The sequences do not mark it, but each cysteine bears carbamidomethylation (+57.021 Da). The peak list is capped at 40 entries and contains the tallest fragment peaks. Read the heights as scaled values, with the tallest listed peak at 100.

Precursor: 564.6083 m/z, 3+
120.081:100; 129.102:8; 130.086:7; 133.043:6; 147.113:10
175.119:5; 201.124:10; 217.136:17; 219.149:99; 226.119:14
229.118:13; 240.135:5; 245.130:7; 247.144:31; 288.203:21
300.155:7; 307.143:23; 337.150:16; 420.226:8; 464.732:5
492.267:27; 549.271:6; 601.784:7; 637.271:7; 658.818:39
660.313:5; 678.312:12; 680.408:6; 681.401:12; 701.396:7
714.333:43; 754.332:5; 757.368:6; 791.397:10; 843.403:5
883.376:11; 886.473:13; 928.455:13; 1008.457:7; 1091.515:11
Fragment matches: 147.11: y1 +K, 307.14: y2 +C, 420.23: y3 +L, 549.27: y4 +E, 678.31: y5 +E, 791.40: y6 +I, 928.46: y7 +H, 464.73: y7++, 1091.52: y8 +Y, 658.82: y10++ +PQ, 247.14: b2 +FV, 129.10: y1-H2O, 130.09: y1-NH3, 601.78: y9-NH3++, 714.33: y11-H2O++, 219.15: a2, 201.12: internal VE-CO, 226.12: internal PQ, 229.12: internal VE, 120.08: imm. F, 133.04: imm. C(cam)
Candidates, best first:
* FVEPQYHIEELCK: 99%
Mods: only the fixed ones
Calculated monoisotopic mass: 1690.8025 Da
Precursor error: +0.3 ppm
Matched intensity: 72%
Residues the ladder does not order: F1-V2, P4-Q5

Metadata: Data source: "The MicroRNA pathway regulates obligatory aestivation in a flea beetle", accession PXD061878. organism=Psylliodes chrysocephalus. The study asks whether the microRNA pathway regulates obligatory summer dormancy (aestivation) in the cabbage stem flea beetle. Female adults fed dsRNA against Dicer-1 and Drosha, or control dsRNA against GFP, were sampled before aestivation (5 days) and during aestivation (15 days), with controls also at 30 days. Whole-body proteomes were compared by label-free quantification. Experimental condition: material: whole body, adult females (pool of 4). Protease used: trypsin. Mass spectrometer: Q Exactive. Fragmentation method: HCD.